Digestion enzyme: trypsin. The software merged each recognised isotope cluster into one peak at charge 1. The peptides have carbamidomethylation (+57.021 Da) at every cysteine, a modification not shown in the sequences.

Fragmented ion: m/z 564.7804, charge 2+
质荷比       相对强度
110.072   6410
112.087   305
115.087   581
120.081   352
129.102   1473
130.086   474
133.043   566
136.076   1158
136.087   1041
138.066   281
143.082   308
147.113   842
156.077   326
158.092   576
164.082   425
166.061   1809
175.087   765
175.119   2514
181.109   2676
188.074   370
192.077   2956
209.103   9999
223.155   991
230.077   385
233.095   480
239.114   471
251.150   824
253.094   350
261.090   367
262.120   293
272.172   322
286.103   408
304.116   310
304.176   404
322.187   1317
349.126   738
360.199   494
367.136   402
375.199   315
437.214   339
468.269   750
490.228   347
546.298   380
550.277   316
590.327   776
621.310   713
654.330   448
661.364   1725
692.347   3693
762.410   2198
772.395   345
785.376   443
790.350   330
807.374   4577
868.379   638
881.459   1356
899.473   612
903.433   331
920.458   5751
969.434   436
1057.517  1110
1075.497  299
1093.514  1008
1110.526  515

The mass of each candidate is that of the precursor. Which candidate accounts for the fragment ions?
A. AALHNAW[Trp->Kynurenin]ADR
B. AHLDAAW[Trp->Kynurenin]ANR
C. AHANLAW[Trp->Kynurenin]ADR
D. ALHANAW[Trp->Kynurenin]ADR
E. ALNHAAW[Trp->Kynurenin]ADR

AHLDAAW[Trp->Kynurenin]ANR, labeled B. b and y ions matched to peaks: 3 for A, 11 for B, 4 for C, 4 for D and 2 for E.

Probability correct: 90%
Peak identities:
* 110.07 = immonium H
* 112.09 = immonium R-NH3
* 115.09 = internal AA-CO
* 143.08 = internal AA
* 158.09 = y1-NH3
* 175.12 = y1
* 181.11 = a2
* 209.10 = b2
* 223.16 = internal HL-CO
* 251.15 = internal HL
* 262.12 = internal AW[Trp->Kynurenin]
* 304.18 = b3-H2O
* 322.19 = b3
* 360.20 = y3
* 437.21 = b4
* 550.28 = y4
* 621.31 = y5
* 692.35 = y6
* 790.35 = y7-NH3
* 807.37 = y7
* 903.43 = y8-NH3
* 920.46 = y8
* 1057.52 = y9